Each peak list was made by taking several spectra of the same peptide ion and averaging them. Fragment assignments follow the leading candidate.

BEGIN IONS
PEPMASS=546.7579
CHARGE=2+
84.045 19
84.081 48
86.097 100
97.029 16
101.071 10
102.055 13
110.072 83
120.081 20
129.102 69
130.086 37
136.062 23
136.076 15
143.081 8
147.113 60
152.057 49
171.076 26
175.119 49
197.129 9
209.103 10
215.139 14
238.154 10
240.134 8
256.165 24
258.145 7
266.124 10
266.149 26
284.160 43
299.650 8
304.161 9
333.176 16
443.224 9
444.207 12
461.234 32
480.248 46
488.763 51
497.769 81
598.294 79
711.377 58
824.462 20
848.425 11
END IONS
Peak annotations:
y1 +K	147.113
y3 +GE	333.176
y4 +Q	461.234
y5 +H	598.294
y5++	299.650
y6 +I	711.377
y7 +L	824.462
y1-H2O	129.102
y1-NH3	130.086
y2-H2O	258.145
y4-H2O	443.224
y4-NH3	444.207
b2-H3PO4	171.076
b3-H3PO4	284.160
b8-H3PO4	848.425
p-H3PO4++	497.769
internal-HQ	266.124
imm(E-H2O)	84.045
imm(K-NH3)	84.081
imm(L/I)	86.097
imm(Q)	101.071
imm(E)	102.055
imm(H)	110.072
Sequence: ST(+79.97)LIHQGEK, weak, 50% / S(+79.97)TLIHQGEK, weak, 50%
Too few site-determining ions to place the modification firmly.
Protein match: DNA-binding transcriptional dual regulator CRP (crp, P0ACJ8) | Protein positions: 28-36

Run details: Biological source: Escherichia coli. These are HCD spectra.